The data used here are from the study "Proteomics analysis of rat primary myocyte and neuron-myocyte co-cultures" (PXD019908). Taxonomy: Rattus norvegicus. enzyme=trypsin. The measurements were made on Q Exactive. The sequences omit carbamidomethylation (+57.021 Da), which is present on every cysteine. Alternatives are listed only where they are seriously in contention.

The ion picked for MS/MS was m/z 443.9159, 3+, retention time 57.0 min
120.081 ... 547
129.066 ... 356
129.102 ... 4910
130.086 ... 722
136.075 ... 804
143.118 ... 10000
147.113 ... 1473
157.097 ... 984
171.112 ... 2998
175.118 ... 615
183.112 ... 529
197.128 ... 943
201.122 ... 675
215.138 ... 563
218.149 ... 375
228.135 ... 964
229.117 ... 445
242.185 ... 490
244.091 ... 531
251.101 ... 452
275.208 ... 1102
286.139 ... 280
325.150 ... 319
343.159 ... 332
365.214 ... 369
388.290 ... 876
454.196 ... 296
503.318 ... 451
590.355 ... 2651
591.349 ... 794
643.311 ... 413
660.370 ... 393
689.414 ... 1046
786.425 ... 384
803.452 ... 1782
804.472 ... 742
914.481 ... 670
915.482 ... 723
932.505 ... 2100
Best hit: GLAGVENVSDLKK - almost certain
Modifications: none
Formula: C57H100N16O20
Explained intensity: 83%
Bond coverage: 9 of 12
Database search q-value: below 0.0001
Organism: Rattus norvegicus
Residues the ladder does not order: G1-L2, A3-V5
Assigned peaks:
147.113	y1 +K
275.208	y2 +K
388.290	y3 +L
503.318	y4 +D
590.355	y5 +S
689.414	y6 +V
803.452	y7 +N
932.505	y8 +E
171.112	b2 +GL
129.102	y1-H2O
130.086	y1-NH3
786.425	y7-NH3
914.481	y8-H2O
915.482	y8-NH3
143.118	a2
129.066	int AG
157.097	int GV
201.122	int VE-CO
228.135	int AGV
229.117	int VE
242.185	int LK
244.091	int EN
286.139	int GVE
325.150	int VEN-H2O
343.159	int VEN